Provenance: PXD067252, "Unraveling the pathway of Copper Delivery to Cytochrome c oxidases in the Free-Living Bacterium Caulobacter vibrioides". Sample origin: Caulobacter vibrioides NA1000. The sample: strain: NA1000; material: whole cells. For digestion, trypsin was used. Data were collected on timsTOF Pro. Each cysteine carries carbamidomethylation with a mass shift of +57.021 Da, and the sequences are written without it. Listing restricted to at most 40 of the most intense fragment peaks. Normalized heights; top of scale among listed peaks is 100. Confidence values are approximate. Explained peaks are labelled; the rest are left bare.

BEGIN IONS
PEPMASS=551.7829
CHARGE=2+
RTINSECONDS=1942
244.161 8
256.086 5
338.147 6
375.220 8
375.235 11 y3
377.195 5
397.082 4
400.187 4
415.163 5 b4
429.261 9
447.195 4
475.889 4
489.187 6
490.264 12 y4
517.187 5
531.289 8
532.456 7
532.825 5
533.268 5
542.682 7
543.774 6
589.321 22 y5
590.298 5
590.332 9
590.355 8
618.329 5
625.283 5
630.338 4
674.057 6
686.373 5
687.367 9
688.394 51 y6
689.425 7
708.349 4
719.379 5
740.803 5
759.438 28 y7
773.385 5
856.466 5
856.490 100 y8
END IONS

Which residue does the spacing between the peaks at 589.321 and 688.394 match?
The gap is 99.073, which matches valine (V), residue mass 99.068.

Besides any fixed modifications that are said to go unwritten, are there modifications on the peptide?
None.

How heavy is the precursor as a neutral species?
A neutral mass of 1101.551 Da follows from (m/z − 1.00728) × 2.

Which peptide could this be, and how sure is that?
MDPAVVDLSR 0.99

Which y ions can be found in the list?
y3, y4, y5, y6, y7 and y8.

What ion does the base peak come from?
The identity of the m/z 856.490 peak is y8: the last 8 residues (PAVVDLSR), charge 1+.

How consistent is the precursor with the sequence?
The mass error is +2.2 ppm, as the calculated m/z is 551.7817.